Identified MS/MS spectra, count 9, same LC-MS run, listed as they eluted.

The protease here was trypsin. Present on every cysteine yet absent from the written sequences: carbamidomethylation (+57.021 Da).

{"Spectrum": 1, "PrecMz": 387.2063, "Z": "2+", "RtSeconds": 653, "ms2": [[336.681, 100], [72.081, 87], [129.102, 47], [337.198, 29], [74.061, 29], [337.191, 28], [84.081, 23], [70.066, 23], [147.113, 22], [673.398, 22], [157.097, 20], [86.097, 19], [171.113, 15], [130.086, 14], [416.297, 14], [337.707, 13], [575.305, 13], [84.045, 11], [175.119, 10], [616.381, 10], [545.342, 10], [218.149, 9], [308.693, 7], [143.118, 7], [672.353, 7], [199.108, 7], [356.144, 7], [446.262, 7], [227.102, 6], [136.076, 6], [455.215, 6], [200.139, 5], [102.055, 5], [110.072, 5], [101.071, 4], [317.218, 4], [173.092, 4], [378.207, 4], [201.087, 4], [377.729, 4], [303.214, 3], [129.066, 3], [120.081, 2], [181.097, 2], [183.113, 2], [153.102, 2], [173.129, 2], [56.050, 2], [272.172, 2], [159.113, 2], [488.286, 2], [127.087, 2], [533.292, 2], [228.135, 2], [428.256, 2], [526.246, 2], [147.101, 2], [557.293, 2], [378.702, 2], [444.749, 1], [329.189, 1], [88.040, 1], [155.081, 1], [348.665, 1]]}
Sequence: TPEEVAK, almost certain
Molecular formula: C33H56N8O13
Share of listed intensity explained: 63%
Bonds covered: 6 of 6
Fragment matches: {"y1 +K": 147.113, "y2 +A": 218.149, "y3 +V": 317.218, "y4 +E": 446.262, "y5 +E": 575.305, "y6 +P": 672.353, "y6++": 336.681, "b2 +TP": 199.108, "y1-H2O": 129.102, "y1-NH3": 130.086, "y2-H2O": 200.139, "y4-H2O": 428.256, "y5-H2O": 557.293, "b2-H2O": 181.097, "a1": 74.061, "a2": 171.113, "internal-PE": 227.102, "internal-PEE": 356.144, "internal-PEEV": 455.215, "P immonium": 70.066, "V immonium": 72.081, "E-H2O immonium": 84.045, "K-NH3 immonium": 84.081, "E immonium": 102.055}

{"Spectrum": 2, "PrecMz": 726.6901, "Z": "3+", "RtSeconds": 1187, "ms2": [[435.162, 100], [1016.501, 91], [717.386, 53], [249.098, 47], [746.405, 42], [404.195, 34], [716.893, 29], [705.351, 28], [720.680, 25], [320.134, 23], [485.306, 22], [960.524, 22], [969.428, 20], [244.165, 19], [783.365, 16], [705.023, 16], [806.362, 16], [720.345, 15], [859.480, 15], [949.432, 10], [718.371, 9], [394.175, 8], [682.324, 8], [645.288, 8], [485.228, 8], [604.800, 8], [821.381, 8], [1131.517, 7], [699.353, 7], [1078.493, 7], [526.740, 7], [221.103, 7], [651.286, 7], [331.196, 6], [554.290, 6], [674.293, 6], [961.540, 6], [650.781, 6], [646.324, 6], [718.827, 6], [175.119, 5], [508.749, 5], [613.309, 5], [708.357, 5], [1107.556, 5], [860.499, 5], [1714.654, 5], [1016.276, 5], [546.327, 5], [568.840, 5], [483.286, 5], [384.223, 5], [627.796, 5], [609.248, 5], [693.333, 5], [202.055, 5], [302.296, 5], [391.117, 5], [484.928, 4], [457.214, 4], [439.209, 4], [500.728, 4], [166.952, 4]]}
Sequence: EGRNPQTGETM[Oxidation]TIEASKSPK with an M+1 precursor, almost certain
Molecular formula: C88H149N27O35S
Share of listed intensity explained: 32%
Bonds covered: 11 of 19
Fragment matches: {"y2 +PK": 244.165, "y3 +S": 331.196, "y5 +SK": 546.327, "y7 +EA": 746.405, "y8 +I": 859.480, "y9 +T": 960.524, "y10 +M[Oxidation]": 1107.556, "y10++": 554.290, "b4": 457.214, "b6 +PQ": 682.324, "b7 +T": 783.365, "b9 +GE": 969.428, "b9++": 485.228, "b4-H2O": 439.209, "b10-H2O++": 526.740, "b12-H2O++": 650.781, "b12-NH3++": 651.286, "p-CH4SO+++": 705.023, "p-H2O+++": 720.345, "p-NH3+++": 720.680, "p-CH4SO+++ iso1": 705.351}

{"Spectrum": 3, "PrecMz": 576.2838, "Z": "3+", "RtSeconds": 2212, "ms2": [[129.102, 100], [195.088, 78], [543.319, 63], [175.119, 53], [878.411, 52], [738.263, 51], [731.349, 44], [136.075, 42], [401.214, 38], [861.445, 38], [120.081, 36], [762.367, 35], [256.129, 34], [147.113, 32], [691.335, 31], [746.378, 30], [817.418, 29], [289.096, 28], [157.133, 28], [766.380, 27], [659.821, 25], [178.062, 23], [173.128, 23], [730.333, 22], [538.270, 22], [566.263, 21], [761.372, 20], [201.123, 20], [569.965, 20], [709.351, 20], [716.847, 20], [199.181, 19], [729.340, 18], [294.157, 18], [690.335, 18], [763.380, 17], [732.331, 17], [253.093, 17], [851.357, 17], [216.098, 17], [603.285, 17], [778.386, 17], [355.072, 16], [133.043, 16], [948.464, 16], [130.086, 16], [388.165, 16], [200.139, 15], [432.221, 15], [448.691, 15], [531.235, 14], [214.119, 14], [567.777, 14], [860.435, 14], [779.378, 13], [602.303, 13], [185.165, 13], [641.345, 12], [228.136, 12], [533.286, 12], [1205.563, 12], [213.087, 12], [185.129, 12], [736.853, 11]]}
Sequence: GHVNIADAMAGEKGAER with an M+1 precursor, almost certain
Molecular formula: C70H116N24O25S
Share of listed intensity explained: 22%
Bonds covered: 9 of 16
Fragment matches: {"y1 +R": 175.119, "y4 +GAE": 432.221, "y7 +GEK": 746.378, "y8 +A": 817.418, "y9 +M": 948.464, "y12 +ADA": 1205.563, "y12++": 603.285, "y13++ +I": 659.821, "y14++ +N": 716.847, "y15++ +V": 766.380, "b2 +GH": 195.088, "b3 +V": 294.157, "b8": 778.386}

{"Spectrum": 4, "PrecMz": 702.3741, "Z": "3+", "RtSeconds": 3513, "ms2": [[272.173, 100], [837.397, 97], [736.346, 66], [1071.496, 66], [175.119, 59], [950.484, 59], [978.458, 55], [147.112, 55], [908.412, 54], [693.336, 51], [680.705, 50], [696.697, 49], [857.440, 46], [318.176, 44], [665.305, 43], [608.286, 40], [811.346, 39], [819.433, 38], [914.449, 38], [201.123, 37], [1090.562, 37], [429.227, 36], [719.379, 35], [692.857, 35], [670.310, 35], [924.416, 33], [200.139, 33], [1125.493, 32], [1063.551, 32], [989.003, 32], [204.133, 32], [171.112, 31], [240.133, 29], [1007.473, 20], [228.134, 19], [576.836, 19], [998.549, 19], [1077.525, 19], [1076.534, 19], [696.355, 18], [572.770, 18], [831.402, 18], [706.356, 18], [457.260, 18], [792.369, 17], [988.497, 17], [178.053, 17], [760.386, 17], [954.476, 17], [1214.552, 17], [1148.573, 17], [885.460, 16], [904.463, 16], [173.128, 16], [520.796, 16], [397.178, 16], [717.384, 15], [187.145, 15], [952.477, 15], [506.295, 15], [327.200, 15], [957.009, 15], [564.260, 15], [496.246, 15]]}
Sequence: KATDVAVEAIKNM[Oxidation]SQAINGK with an M+1 precursor, highly likely
Molecular formula: C88H154N26O31S
Share of listed intensity explained: 19%
Bonds covered: 9 of 19
Fragment matches: {"y1 +K": 147.112, "y2 +G": 204.133, "y3 +N": 318.176, "y7": 717.384, "y9 +NM[Oxidation]": 978.458, "y19++": 988.497, "b2 +KA": 200.139, "b9": 885.460, "b10 +I": 998.549, "p-CH4SO+++": 680.705, "p-NH3+++": 696.355, "y19++ iso1": 989.003}

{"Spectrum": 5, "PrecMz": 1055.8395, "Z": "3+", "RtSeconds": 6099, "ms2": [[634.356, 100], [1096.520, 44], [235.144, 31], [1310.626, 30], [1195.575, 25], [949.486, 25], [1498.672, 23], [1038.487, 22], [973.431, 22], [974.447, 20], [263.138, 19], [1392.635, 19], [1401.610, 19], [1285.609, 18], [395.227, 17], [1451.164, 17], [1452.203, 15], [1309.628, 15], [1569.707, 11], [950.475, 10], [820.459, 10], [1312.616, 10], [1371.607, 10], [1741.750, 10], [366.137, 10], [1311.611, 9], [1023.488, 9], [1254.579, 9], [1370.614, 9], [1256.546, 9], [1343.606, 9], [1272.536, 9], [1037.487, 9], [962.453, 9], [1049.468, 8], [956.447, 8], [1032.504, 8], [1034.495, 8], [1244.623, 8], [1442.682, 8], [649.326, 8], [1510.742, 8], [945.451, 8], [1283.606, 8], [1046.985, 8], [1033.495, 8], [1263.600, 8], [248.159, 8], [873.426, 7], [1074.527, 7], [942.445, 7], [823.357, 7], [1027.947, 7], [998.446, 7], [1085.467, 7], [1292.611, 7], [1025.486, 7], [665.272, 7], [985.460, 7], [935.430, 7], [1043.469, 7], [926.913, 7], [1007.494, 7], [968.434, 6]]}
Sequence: VYTDDSAAYRDIQAGNLDVM[Oxidation]ESVPAAFTK with an M+2 precursor, highly likely
Molecular formula: C137H211N35O49S
Share of listed intensity explained: 54%
Bonds covered: 14 of 28
Fragment matches: {"y2 +TK": 248.159, "y3 +F": 395.227, "y6 +PAA": 634.356, "y8 +SV": 820.459, "y9 +E": 949.486, "y10 +M[Oxidation]": 1096.520, "y11 +V": 1195.575, "y12 +D": 1310.626, "y24++": 1285.609, "y27++ +TDD": 1451.164, "b2 +VY": 263.138, "b8": 823.357, "b12": 1370.614, "b13 +Q": 1498.672, "b14 +A": 1569.707, "b19++": 1034.495, "y12-H2O": 1292.611, "y18-NH3++": 945.451, "y27-NH3++": 1442.682, "b19-H2O++": 1025.486, "b23-H2O++": 1256.546, "a2": 235.144, "p-NH3+++": 1049.468, "b12 iso1": 1371.607}

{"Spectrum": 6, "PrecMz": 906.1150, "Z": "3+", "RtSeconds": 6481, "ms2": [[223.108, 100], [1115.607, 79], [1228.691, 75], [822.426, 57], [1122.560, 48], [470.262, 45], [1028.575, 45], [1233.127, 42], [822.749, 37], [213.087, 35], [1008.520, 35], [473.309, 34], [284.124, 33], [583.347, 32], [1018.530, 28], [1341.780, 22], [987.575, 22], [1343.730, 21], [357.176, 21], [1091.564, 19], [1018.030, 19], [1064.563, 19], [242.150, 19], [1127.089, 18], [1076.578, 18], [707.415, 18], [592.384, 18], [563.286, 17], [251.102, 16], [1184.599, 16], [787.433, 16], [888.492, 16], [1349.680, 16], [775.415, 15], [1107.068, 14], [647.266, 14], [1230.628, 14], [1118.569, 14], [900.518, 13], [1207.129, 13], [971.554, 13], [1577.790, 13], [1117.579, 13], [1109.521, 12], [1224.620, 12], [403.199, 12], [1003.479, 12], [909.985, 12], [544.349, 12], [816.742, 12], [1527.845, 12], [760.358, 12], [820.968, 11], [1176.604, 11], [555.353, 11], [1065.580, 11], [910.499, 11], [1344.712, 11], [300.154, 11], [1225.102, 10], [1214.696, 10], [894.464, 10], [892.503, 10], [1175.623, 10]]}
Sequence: SYPDAFTDLKDININWDDFGKLK with an M+1 precursor, almost certain
Molecular formula: C125H183N29O39
Share of listed intensity explained: 38%
Bonds covered: 13 of 22
Fragment matches: {"y5": 592.384, "y6 +D": 707.415, "y7 +D": 822.426, "y8 +W": 1008.520, "y9 +N": 1122.560, "y11 +NI": 1349.680, "y13 +DI": 1577.790, "y15++ +LK": 909.985, "y17++ +TD": 1018.030, "y18++ +F": 1091.564, "y19++ +A": 1127.089, "y20++ +D": 1184.599, "y21++ +P": 1233.127, "b2 +SY": 251.102, "y19-NH3++": 1118.569, "y21-NH3++": 1224.620, "a2": 223.108, "internal-PDA": 284.124, "internal-PDAFTD": 647.266, "y17++ iso1": 1018.530}

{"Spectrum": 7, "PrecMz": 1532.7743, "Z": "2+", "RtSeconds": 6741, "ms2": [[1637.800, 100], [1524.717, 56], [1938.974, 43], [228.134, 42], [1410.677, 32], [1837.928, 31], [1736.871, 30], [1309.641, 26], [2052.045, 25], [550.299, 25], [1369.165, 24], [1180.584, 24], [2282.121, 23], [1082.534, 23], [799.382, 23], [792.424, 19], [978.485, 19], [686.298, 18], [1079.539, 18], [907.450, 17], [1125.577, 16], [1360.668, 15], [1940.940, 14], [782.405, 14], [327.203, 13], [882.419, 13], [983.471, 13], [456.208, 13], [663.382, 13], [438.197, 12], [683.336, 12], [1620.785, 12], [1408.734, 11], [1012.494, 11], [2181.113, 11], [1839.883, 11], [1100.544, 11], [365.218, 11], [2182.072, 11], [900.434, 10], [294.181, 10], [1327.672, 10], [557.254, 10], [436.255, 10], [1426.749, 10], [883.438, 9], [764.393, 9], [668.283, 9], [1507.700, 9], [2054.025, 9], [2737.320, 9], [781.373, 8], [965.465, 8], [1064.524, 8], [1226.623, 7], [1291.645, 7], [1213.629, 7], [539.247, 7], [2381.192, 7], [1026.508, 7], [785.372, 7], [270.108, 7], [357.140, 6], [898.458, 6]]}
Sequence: VQVPDGSVTELTTVLNTETTADEINAAFK with an M+1 precursor, almost certain
Molecular formula: C132H215N33O50
Share of listed intensity explained: 75%
Bonds covered: 21 of 28
Fragment matches: {"y2 +FK": 294.181, "y3 +A": 365.218, "y4 +A": 436.255, "y5 +N": 550.299, "y6 +I": 663.382, "y7 +E": 792.424, "y8 +D": 907.450, "y9 +A": 978.485, "y10 +T": 1079.539, "y11 +T": 1180.584, "y13 +TE": 1410.677, "y14 +N": 1524.717, "y15 +L": 1637.800, "y16 +V": 1736.871, "y17 +T": 1837.928, "y18 +T": 1938.974, "y19 +L": 2052.045, "y21 +TE": 2282.121, "y22 +V": 2381.192, "y26": 2737.320, "y26++": 1369.165, "b2 +VQ": 228.134, "b3 +V": 327.203, "b7": 683.336, "b8 +V": 782.405, "b10 +TE": 1012.494, "b11 +L": 1125.577, "b12 +T": 1226.623, "b13 +T": 1327.672, "b14 +V": 1426.749, "y14-NH3": 1507.700, "y15-NH3": 1620.785, "y20-NH3++": 1082.534, "y26-NH3++": 1360.668, "b8-H2O": 764.393, "b14-H2O": 1408.734, "internal-PDG": 270.108, "internal-PDGS": 357.140, "internal-PDGSV": 456.208, "internal-PDGSVT": 557.254}

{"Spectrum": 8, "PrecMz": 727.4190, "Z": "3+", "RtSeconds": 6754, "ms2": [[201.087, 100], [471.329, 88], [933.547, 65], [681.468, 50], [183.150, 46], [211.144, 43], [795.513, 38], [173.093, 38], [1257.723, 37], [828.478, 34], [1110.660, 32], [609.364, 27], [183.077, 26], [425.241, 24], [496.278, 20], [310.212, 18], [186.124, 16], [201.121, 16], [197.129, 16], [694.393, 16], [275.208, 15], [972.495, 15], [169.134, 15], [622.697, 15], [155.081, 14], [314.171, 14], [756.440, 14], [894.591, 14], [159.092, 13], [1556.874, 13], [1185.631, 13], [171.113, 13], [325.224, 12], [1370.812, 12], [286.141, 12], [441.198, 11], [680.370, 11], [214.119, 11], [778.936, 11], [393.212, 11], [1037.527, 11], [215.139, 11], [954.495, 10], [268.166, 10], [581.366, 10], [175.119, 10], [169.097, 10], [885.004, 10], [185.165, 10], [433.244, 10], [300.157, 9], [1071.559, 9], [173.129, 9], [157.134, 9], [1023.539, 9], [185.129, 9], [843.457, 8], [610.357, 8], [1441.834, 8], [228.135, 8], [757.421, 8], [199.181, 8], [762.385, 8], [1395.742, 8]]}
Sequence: EALPLVDALFSEVNPIPVKK with an M+1 precursor, almost certain
Molecular formula: C102H167N23O29
Share of listed intensity explained: 75%
Bonds covered: 14 of 19
Fragment matches: {"y2 +KK": 275.208, "y4 +PV": 471.329, "y6 +PI": 681.468, "y7 +N": 795.513, "y8 +V": 894.591, "y10 +SE": 1110.660, "y11 +F": 1257.723, "y12 +L": 1370.812, "y13 +A": 1441.834, "y14 +D": 1556.874, "y14++": 778.936, "y15++ +V": 828.478, "y16++ +L": 885.004, "y17++ +P": 933.547, "y17+++": 622.697, "b2 +EA": 201.087, "b3 +L": 314.171, "b2-H2O": 183.077, "b4-H2O": 393.212, "a2": 173.093, "internal-AL-CO": 157.134, "internal-PV-CO": 169.134, "internal-LP-CO": 183.150, "internal-AL": 185.129, "internal-VN-CO": 186.124, "internal-PV": 197.129, "internal-LP": 211.144, "internal-VN": 214.119, "internal-VDA": 286.141, "internal-DAL": 300.157, "internal-PLV": 310.212, "internal-PVK": 325.224, "internal-PLVD": 425.241, "internal-PLVDA": 496.278, "internal-PLVDAL": 609.364}

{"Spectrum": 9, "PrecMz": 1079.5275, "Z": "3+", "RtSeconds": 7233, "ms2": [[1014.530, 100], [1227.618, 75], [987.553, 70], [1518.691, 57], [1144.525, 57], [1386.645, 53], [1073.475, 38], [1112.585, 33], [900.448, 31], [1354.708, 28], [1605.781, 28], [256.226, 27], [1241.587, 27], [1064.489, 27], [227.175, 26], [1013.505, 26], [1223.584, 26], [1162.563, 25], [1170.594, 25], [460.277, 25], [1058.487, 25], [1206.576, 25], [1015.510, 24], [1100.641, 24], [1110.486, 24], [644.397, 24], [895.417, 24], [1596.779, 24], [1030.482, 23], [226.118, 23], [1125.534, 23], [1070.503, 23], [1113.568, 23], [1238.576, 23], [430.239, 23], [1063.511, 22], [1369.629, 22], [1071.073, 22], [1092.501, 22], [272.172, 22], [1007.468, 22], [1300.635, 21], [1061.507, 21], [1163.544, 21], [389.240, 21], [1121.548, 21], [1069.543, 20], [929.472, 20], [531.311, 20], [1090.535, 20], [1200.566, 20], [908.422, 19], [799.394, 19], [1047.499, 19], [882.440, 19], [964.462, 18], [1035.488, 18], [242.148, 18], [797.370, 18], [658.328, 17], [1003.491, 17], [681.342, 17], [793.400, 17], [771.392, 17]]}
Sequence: SHDVDEIVNTIYMISGSFGGVNLEDISAPR with an M+1 precursor, highly likely
Molecular formula: C140H219N37O49S
Share of listed intensity explained: 31%
Bonds covered: 11 of 29
Fragment matches: {"y2 +PR": 272.172, "y4 +SA": 430.239, "y9": 1014.530, "y10 +V": 1113.568, "y11 +G": 1170.594, "y12 +G": 1227.618, "y16": 1605.781, "y20++": 1063.511, "b8": 895.417, "b10 +NT": 1110.486, "b11 +I": 1223.584, "b12 +Y": 1386.645, "y22-NH3++": 1162.563, "b10-H2O": 1092.501, "b11-NH3": 1206.576, "b12-NH3": 1369.629}